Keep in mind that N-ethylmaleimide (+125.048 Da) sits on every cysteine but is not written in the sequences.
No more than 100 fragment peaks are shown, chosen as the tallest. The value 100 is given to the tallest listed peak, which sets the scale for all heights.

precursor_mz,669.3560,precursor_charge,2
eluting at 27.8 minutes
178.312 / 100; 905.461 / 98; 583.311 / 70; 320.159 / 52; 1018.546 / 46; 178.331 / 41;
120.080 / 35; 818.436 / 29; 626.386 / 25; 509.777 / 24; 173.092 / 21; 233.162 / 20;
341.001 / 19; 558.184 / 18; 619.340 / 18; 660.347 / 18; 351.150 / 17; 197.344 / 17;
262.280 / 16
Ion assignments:
y5: 619.340
y7: 818.436
y8: 905.461
y9: 1018.546
y9++: 509.777
y10++: 583.311
b2: 173.092
b3: 320.159
p-H2O++: 660.347
imm. F: 120.080
Candidate: TAFLSAQETNKK
Confidence: good, 90%
Not ruled out: none
Calculated mass: 1336.6987 Da
Precursor mass error: -0.9 ppm
Explained intensity: 60%
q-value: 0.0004
Neutral mass: 1336.697 Da
Order taken from the database: T1-A2, A6-Q7, E8-K12

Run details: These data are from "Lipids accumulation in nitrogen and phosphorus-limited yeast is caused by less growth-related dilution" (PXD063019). The study's record names Yarrowia lipolytica and Rhodotorula toruloides. Recorded for this sample: strain: IFO0880; material: cells; method: label-free data-dependent acquisition, Orbitrap Fusion Lumos. Enzyme: trypsin. Fragmentation | HCD.